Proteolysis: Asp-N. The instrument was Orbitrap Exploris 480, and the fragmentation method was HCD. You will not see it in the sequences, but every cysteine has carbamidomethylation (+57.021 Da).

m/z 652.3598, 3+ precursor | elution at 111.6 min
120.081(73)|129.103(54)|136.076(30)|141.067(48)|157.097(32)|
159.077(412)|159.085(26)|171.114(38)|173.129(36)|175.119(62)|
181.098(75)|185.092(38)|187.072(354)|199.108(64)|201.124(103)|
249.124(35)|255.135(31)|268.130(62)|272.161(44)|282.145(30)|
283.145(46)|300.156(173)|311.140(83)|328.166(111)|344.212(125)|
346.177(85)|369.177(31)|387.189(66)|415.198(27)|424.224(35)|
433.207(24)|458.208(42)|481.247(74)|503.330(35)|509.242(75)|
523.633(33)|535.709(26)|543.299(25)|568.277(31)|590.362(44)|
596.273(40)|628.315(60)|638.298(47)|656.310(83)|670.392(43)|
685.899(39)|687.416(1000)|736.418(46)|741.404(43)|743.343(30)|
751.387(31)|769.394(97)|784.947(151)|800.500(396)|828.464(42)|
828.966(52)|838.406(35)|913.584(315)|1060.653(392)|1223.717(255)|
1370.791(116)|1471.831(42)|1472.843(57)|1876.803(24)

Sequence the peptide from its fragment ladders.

The precursor ion at m/z 652.3598 carries charge 3+, so its neutral mass is 1954.058 Da.

Here is the y series, read from the C-terminus and starting from water plus a proton (19.018):
y1 175.119: +156.101 = R
y? 503.330: +328.211 = an unresolved gap
y? 590.362: +87.032 = S
y? 687.416: +97.054 = P
y? 800.500: +113.084 = L/I
y? 913.584: +113.084 = L/I
y? 1060.653: +147.069 = F
y? 1223.717: +163.064 = Y
y? 1370.791: +147.074 = F
y? 1471.831: +101.040 = T
Last y ion to whole peptide (MH+): 483.23 = an unresolved gap

From the N-terminus, the b series, with one proton (1.007) as its origin:
b? 187.072: +186.065 = a mass that would fit W, or A + D, or E + G
b? 300.156: +113.084 = L/I
b? 387.189: +87.033 = S

Joining the ladders at b 387.189 and y 1471.831: 97.05 = P

From these steps alone: (186.065 Da)LSPTFYFLLPS(328.211 Da)R. I and L are not distinguished.

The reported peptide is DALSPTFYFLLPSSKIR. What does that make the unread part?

Gap 186.065 -> DA (186.064)
Gap 328.211 -> SKI (328.211)
Calculated mass 1954.056 Da; observed 1954.058 Da.

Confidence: 99%
Fragment annotation: imm(F) 120.081 | imm(Y) 136.076 | internal SP-CO 157.097 | a2 159.077 | internal PT-CO 171.114 | internal LS-CO 173.129 | y1 175.119 | internal PT-H2O 181.098 | internal SP 185.092 | b2 187.072 | internal PT 199.108 | internal LS 201.124 | internal TF 249.124 | a3 272.161 | b3-H2O 282.145 | internal FY-CO 283.145 | b3 300.156 | internal FY 311.140 | internal PTF-H2O 328.166 | y6²⁺ 344.212 | internal PTF 346.177 | b4-H2O 369.177 | b4 387.189 | internal YFL 424.224 | internal SPTF 433.207 | internal FYF 458.208 | y4 503.330 | internal PTFY 509.242 | y5 590.362 | internal PTFYF 656.310 | y6-NH3 670.392 | y11²⁺ 685.899 | y6 687.416 | y12²⁺ 736.418 | internal PTFYFL 769.394 | y13²⁺ 784.947 | y7 800.500 | y14²⁺ 828.464 | y14²⁺ 13C 828.966 | y8 913.584 | y9 1060.653 | y10 1223.717 | y11 1370.791 | y12 1471.831 | y12 13C 1472.843